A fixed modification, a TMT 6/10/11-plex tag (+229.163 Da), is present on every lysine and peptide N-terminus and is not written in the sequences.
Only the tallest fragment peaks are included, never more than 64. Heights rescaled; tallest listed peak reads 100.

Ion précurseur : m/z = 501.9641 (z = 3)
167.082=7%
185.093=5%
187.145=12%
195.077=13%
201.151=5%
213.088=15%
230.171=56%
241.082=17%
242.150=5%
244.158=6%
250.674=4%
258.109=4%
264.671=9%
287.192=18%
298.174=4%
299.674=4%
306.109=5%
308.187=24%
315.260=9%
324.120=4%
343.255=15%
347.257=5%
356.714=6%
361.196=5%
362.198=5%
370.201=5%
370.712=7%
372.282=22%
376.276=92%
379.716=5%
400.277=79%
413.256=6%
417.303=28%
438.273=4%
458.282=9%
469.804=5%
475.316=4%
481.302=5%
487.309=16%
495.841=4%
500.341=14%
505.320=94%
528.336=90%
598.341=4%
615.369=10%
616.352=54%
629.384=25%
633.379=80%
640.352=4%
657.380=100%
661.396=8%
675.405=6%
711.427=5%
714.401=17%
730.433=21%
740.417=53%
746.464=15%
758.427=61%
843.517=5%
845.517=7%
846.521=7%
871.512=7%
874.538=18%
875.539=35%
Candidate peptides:
1) GLQETLQEK: 99%
Calculated monoisotopic mass: 1502.8710 Da
Error: -0.4 ppm
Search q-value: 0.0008
Protein: Endophilin-A (EndoA, Q8T390)
Location: 234-242
Species: Drosophila melanogaster
Neutral mass: 1502.870 Da
Residues the ladder does not order: none
Peaks accounted for: tag ion 230.171 | internal LQ 242.150 | y2-18^2+ 244.158 | internal QE 258.109 | b1 287.192 | y3-18^2+ 308.187 | a2 372.282 | y1 376.276 | b2 400.277 | y2-18 487.309 | a3 500.341 | y2 505.320 | b3 528.336 | y3-18 615.369 | y3-17 616.352 | a4 629.384 | y3 633.379 | b4-17 640.352 | b4 657.380 | a5 730.433 | b5-18 740.417 | y4 746.464 | b5 758.427 | a6 843.517 | b6 871.512

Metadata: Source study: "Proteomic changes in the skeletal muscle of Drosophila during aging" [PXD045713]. The sample derives from Drosophila melanogaster. Sample details: run type: fraction series; strain: w1118; material: thorax (skeletal muscle), male; mixed conditions: age 1 week and 8 weeks; fraction: 14. Protein cleavage by trypsin. How were the spectra acquired? On Orbitrap Fusion, using HCD.